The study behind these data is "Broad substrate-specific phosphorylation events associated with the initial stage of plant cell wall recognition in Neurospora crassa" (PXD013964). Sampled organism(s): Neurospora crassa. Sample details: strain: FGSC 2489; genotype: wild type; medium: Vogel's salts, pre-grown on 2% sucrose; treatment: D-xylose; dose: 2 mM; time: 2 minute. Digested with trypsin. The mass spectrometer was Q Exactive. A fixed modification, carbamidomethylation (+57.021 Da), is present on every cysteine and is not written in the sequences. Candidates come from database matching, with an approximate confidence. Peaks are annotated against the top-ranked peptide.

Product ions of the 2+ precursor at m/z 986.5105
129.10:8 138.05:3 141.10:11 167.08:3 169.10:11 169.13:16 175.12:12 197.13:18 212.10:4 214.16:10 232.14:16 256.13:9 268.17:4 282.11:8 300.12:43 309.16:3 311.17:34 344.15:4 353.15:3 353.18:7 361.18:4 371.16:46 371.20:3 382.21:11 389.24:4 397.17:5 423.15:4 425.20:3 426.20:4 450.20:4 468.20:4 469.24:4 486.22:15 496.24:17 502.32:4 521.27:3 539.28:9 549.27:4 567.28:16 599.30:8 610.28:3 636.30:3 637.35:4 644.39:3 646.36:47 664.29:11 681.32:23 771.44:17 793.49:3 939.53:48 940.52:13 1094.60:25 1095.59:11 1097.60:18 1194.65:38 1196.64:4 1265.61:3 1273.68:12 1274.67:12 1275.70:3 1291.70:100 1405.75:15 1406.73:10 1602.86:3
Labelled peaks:
m/z 141.10: a2
m/z 169.10: b2
m/z 169.13: internal PV-CO
m/z 175.12: y1
m/z 197.13: internal PV
m/z 212.10: internal NP
m/z 232.14: y2
m/z 256.13: b3
m/z 282.11: internal PSD-H2O
m/z 300.12: internal PSD
m/z 309.16: internal NPP
m/z 311.17: internal PVN
m/z 353.15: b4-H2O
m/z 353.18: internal PPGT
m/z 361.18: y3
m/z 371.16: b4
m/z 397.17: internal PSDP
m/z 426.20: internal DPVN
m/z 450.20: b5-H2O
m/z 468.20: b5
m/z 496.24: internal PSDPV
m/z 521.27: internal PPGTPA
m/z 539.28: a6
m/z 549.27: b6-H2O
m/z 567.28: b6
m/z 610.28: internal PSDPVN
m/z 637.35: y13-H2O 2+
m/z 646.36: y13 2+
m/z 664.29: b7-NH3
m/z 681.32: b7
m/z 771.44: y7
m/z 939.53: y9
m/z 1097.60: y11
m/z 1194.65: y12
m/z 1273.68: y13-H2O
m/z 1274.67: y13-NH3
m/z 1291.70: y13
m/z 1405.75: y14
Top candidate: APSDPVNPPGTPAPSLLEGR
Conf.: confident, 99%
Chemical formula: C86H138N24O29
Monoisotopic mass: 1971.0062 Da
Precursor mass error: +0.1 ppm
Bond coverage: 13 of 19
Source protein: ethanolamine-phosphate cytidylyltransferase (NCU04289, Q1K782)
Organism: Neurospora crassa
Precursor neutral mass: 1971.006 Da